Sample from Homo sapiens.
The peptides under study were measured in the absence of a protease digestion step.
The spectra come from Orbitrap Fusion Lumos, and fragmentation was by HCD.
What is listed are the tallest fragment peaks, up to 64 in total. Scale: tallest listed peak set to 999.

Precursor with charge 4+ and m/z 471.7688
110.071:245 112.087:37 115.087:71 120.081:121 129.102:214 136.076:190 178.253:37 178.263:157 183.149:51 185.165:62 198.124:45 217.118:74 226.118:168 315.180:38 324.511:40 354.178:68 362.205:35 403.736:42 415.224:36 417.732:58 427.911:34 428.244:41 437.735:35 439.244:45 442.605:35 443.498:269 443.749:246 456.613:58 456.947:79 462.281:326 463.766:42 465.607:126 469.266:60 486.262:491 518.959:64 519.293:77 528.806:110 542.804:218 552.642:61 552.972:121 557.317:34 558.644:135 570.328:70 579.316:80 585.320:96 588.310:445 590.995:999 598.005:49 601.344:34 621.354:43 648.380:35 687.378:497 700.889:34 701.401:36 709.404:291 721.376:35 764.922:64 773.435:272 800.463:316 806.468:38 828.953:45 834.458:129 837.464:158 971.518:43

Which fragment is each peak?
110.071 → imm H
112.087 → imm R-NH3
183.149 → a2
198.124 → internal-PQ-CO
217.118 → y2
226.118 → internal-PQ
354.178 → internal-PQQ
362.205 → b9^3
417.732 → b7^2
443.498 → y15^4
443.749 → y15^4 13C
469.266 → y8^2
542.804 → b9^2
558.644 → y14^3
588.310 → y5
590.995 → y15^3
687.378 → y6
700.889 → y12-NH3^2
709.404 → y12^2
721.376 → internal-PQQPRN
764.922 → y13-NH3^2
773.435 → y13^2
800.463 → y7
806.468 → a7
828.953 → y14-NH3^2
834.458 → b7
837.464 → y14^2

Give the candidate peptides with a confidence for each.
LPQQPRNLHLVSRQPT
Estimated confidence: 99%